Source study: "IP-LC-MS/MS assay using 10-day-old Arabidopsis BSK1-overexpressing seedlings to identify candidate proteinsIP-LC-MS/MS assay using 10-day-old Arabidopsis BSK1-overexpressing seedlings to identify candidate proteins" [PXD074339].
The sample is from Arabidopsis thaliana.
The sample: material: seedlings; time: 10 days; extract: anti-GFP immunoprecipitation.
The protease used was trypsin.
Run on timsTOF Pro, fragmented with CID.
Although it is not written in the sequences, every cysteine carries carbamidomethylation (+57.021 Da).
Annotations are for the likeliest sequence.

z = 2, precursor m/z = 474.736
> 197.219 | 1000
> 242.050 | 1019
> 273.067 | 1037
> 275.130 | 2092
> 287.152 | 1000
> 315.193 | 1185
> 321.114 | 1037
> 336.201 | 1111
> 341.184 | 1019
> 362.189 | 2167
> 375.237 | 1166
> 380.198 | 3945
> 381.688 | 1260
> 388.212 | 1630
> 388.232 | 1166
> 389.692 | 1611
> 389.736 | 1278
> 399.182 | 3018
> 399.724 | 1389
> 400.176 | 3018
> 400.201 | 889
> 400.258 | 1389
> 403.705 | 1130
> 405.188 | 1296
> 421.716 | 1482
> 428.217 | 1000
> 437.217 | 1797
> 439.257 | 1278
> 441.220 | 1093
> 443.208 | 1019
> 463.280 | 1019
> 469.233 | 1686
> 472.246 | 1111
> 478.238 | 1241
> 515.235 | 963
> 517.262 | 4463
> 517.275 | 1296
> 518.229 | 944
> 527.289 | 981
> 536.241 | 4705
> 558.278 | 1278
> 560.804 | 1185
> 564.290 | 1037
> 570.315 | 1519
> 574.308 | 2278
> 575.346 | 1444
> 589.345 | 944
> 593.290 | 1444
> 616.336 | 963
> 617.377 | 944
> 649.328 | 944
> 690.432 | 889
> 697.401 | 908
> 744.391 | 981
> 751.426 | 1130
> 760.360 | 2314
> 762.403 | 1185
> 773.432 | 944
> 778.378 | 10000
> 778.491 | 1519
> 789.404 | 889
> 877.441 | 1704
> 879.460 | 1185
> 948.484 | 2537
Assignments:
y3+ +HGW: 399.182
y4+ +H: 536.241
y5+ +I: 649.328
y6+ +E: 778.378
y6++: 389.692
y7+ +V: 877.441
b7+: 744.391
y4-H2O+: 518.229
y6-H2O+: 760.360
parent+: 948.484
int EIH-H2O: 362.189
int EIH: 380.198
int IHH: 388.212
int EIHH: 517.262
Rank 1: AVEIHHGW
Probability: 99%
Mods: none; Elemental formula: C44H61N13O11; Matched intensity: 40%; Backbone bonds with an ion: 6 of 7; Order not fixed by the main ion series: H6-G7